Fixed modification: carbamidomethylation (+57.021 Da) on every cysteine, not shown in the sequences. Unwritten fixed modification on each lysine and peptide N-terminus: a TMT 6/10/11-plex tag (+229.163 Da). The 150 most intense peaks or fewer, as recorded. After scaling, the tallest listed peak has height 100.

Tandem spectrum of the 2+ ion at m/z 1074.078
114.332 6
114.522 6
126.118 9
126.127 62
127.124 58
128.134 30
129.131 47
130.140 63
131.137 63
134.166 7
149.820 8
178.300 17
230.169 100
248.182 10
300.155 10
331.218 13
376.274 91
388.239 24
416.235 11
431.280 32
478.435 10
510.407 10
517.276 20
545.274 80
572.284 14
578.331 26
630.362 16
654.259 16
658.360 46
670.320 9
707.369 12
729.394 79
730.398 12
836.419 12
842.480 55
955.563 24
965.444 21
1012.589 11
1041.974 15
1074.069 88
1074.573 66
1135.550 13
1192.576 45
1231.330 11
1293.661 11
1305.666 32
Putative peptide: EGEIAILGGIEEESDK
Certainty: 0.99
Modified residues: only the fixed ones; Matched intensity: 87%; Cleavages seen: 12 of 15; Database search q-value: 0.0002; Protein match: Cytokine receptor-like factor 3 (Crlf3, Q9Z2L7); Taxon: Mus musculus; Observed mass: 2146.141 Da
Fragment assignments:
reporter ion	126.118
reporter ion	126.127
reporter ion	127.124
reporter ion	128.134
reporter ion	129.131
reporter ion	130.140
reporter ion	131.137
intact tag	230.169
int. GEI	300.155
a1	331.218
y1	376.274
a2	388.239
b2	416.235
a3	517.276
b3	545.274
y3	578.331
a4	630.362
b4	658.360
y4	707.369
b5	729.394
b5 isotope	730.398
y5	836.419
b6	842.480
b7	955.563
y6	965.444
b8	1012.589
precursor 2+	1074.069
precursor 2+ isotope	1074.573
y8	1135.550
y9	1192.576
y10	1305.666

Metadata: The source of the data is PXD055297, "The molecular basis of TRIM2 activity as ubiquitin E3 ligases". Species in the dataset: Homo sapiens and Mus musculus. Recorded for this sample: method: TMT isobaric labelling, high pH reversed-phase fractionation, nanoLC-MS/MS DDA; fraction: fraction 7. The digestion used trypsin. The method of fragmentation was HCD.